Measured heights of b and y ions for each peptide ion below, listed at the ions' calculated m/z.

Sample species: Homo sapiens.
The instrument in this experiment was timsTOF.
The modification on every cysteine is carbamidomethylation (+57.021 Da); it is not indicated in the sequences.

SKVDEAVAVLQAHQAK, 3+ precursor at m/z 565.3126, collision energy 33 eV
216.134 = 8 = b2; 218.150 = 9 = y2; 242.137 = 11 = y4 2+; 277.656 = 7 = y5 2+
315.203 = 27 = b3; 315.658 = 13 = b6 2+; 341.685 = 15 = y6 2+; 346.208 = 20 = y3
365.193 = 7 = b7 2+; 398.227 = 13 = y7 2+; 400.711 = 6 = b8 2+; 430.230 = 16 = b4
447.761 = 13 = y8 2+; 450.245 = 7 = b9 2+; 483.267 = 58 = y4; 483.280 = 5 = y9 2+
506.787 = 7 = b10 2+; 532.814 = 14 = y10 2+; 554.305 = 55 = y5; 559.272 = 12 = b5
568.333 = 8 = y11 2+; 606.335 = 6 = b12 2+; 630.309 = 50 = b6; 632.854 = 4 = y12 2+
682.363 = 100 = y6; 690.367 = 10 = y13 2+; 729.378 = 40 = b7; 738.894 = 2 = b14 2+
739.902 = 12 = y14 2+; 774.412 = 15 = b15 2+; 795.447 = 79 = y7; 800.415 = 77 = b8
894.516 = 49 = y8; 899.483 = 36 = b9; 965.553 = 55 = y9; 1012.567 = 5 = b10
1064.621 = 14 = y10; 1135.658 = 4 = y11; 1140.626 = 5 = b11; 1211.663 = 3 = b12
1264.701 = 3 = y12; 1379.728 = 1 = y13

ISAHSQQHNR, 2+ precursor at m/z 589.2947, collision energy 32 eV
289.162 = 20 = y2; 409.219 = 14 = b4; 426.221 = 28 = y3; 496.251 = 36 = b5
554.279 = 20 = y4; 624.310 = 20 = b6; 682.338 = 26 = y5; 752.369 = 2 = b7
769.370 = 100 = y6; 889.427 = 12 = b8; 906.429 = 19 = y7; 977.466 = 14 = y8
1003.470 = 8 = b9; 1064.498 = 20 = y9

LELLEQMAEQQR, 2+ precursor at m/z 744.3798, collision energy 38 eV
243.134 = 100 = b2; 356.218 = 45 = b3; 560.279 = 51 = y4; 631.316 = 27 = y5
726.403 = 45 = b6; 762.356 = 41 = y6; 890.415 = 22 = y7; 1019.457 = 26 = y8
1057.523 = 30 = b9; 1132.542 = 6 = y9

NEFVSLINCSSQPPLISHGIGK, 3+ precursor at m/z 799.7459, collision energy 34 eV
204.134 = 61 = y2; 244.093 = 75 = b2; 391.161 = 43 = b3; 490.230 = 33 = b4
509.806 = 72 = y10 2+; 511.299 = 69 = y5; 577.262 = 32 = b5; 598.331 = 34 = y6
797.904 = 70 = y15 2+; 910.988 = 43 = y17 2+; 954.504 = 100 = y18 2+; 1004.038 = 19 = y19 2+
1077.572 = 57 = y20 2+